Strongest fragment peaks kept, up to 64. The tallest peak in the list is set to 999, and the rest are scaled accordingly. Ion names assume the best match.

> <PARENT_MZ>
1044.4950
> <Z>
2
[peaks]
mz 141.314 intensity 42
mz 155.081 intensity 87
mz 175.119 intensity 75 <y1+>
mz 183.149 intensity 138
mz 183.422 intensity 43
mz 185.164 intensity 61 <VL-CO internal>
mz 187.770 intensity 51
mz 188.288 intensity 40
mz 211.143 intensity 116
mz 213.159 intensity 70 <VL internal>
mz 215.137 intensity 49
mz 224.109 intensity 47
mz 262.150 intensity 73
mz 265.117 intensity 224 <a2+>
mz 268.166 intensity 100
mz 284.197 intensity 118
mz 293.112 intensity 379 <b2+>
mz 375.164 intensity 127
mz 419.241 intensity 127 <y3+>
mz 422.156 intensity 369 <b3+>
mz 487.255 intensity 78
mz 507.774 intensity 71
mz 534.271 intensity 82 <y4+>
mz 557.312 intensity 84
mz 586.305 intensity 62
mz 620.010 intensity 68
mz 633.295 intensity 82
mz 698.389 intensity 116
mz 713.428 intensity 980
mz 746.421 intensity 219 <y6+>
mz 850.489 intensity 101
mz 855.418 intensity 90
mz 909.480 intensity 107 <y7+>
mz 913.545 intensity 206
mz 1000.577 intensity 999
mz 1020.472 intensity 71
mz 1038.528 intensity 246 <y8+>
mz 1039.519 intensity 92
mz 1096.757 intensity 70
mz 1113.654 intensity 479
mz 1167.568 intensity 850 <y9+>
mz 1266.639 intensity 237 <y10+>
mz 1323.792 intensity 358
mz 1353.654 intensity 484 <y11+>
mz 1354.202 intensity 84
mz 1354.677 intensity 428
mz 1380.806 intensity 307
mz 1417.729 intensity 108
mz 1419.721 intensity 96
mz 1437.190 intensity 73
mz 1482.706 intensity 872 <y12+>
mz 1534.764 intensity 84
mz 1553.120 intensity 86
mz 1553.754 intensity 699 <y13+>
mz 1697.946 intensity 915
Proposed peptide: YEELAESVEEYVLDMLR (99%)
PTMs: none; Chemical formula: C92H142N20O33S; Precursor mass error: -0.7 ppm; Explained intensity: 41%; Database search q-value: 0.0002; From protein: Integrator complex subunit 1 (INTS1, Q8N201)

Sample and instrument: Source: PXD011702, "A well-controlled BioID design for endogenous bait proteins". The sample originates from Homo sapiens. The study develops a BioID proximity-labelling design for endogenous p53 in which a T2A-BirA* module is knocked into the TP53 locus and a base editor converts T2A cleavage into a p53-BirA* fusion, giving isogenic control and bait populations. Endogenous-design samples are compared with forced overexpression of p53-BirA* and parental controls by label-free quantification after doxorubicin treatment, in biological triplicate. Sample details: strain: HCT116; material: cells; treatment: doxorubicin and biotin; dose: doxorubicin 1 µM; biotin 50 µM; time: 24 h; medium: McCoy's 5A with dialyzed FBS; extract: streptavidin enrichment of biotinylated proteins. Protease used: trypsin. Source instrument: Q Exactive. Charge deconvolution was applied to those fragments whose charge was readable.